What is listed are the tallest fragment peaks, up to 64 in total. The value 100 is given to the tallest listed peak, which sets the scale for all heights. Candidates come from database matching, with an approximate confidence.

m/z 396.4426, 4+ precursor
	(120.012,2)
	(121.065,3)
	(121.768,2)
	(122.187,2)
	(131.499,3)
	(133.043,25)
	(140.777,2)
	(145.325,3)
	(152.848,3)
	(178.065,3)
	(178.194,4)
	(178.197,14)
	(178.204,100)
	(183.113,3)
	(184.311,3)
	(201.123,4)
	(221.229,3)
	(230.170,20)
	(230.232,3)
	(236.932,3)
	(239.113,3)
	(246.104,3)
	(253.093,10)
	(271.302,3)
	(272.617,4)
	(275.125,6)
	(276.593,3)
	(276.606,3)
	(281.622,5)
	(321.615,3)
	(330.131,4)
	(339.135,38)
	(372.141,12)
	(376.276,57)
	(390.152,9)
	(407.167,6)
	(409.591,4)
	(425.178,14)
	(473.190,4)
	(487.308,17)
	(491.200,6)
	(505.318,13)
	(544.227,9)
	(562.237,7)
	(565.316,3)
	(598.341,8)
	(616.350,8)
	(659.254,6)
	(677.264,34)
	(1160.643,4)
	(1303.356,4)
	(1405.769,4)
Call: DHHTADLC(cam)QEK(tmt), probability 99%
Monoisotopic mass: 1581.7408 Da; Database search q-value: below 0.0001; Protein: Protein-glutamine gamma-glutamyltransferase 2 (Tgm2, P21981); Species: Mus musculus; Order not fixed by the main ion series: D1-H2, L7-Q9
Peak identities: immonium C(cam) = 133.043; whole tag = 230.170; int HT = 239.113; b4(2+) = 246.104; b2 = 253.093; b5-H2O(2+) = 272.617; int HH = 275.125; b5(2+) = 281.622; b6-H2O(2+) = 330.131; b6(2+) = 339.135; b3-H2O = 372.141; y1 = 376.276; b3 = 390.152; int HTAD = 425.178; b4-H2O = 473.190; y2-H2O = 487.308; b4 = 491.200; y2 = 505.318; b5-H2O = 544.227; b5 = 562.237; y3-NH3 = 616.350; b6-H2O = 659.254; b6 = 677.264

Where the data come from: Derived from Mus musculus. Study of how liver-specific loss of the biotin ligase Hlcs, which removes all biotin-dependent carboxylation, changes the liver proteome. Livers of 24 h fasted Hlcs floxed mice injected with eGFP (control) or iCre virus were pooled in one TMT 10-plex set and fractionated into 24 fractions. Conditions of this sample: run type: fraction series; material: liver; genotype: Hlcs floxed; time: 24 h fasted; tmt mix: eGFP-injected control and iCre-injected Hlcs liver knockout; fraction: 20. The protein sample was treated with trypsin for digestion. MS instrument: Orbitrap Fusion Lumos | fragmentation: HCD.